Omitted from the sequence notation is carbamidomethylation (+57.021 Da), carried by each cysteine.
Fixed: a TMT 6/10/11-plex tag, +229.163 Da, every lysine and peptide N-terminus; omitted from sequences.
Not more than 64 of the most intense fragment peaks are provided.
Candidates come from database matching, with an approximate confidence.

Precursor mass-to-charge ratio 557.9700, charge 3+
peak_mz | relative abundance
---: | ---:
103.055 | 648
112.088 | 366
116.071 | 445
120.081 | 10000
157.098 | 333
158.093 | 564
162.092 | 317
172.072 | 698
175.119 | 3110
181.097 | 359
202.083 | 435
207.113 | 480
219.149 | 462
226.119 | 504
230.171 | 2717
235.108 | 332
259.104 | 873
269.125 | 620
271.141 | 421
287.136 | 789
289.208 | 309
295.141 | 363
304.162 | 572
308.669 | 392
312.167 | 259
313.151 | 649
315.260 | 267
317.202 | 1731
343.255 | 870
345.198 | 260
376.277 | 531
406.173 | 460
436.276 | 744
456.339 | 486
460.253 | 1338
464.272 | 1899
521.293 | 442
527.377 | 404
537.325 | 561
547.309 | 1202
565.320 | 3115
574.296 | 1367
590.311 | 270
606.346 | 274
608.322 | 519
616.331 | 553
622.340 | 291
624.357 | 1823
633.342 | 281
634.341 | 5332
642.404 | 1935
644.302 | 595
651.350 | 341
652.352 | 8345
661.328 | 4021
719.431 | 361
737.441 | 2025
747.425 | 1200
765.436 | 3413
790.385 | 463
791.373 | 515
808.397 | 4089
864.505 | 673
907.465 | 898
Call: SFTSLVFSNGVER
P(correct): 99%
Formula: C72[13C]4H119N18[15N]O23; Calculated monoisotopic mass: 1670.8831 Da; Precursor error: +3.0 ppm; Share of listed intensity explained: 84%; Backbone bonds with an ion: 11 of 12; Source protein: Titin (Ttn, A2ASS6); Species: Mus musculus; Stretches of unproven order: G10-V11
Ion assignments:
ion	m/z
y1	175.119
y2	304.162
y4	460.253
y5	574.296
y6	661.328
y7	808.397
y8	907.465
b1	317.202
b2	464.272
b3	565.320
b4	652.352
b5	765.436
b6	864.505
y1-17	158.093
y2-17	287.136
y6-17	644.302
y7-18	790.385
y7-17	791.373
b3-18	547.309
b4-18	634.341
b5-18	747.425
a1	289.208
a2	436.276
a3	537.325
a4	624.357
a5	737.441
int GV	157.098
int NG	172.072
int SN	202.083
int FS-28	207.113
int FS	235.108
int SNG	259.104
int NGV	271.141
int FSNG	406.173
imm R-17	112.088
imm F	120.081
tag ion	230.171

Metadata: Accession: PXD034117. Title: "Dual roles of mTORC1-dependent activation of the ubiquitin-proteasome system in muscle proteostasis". The sample material stems from Mus musculus. Recorded for this sample: material: skeletal muscle. Protease used: trypsin. What were the spectra measured on? Q Exactive HF.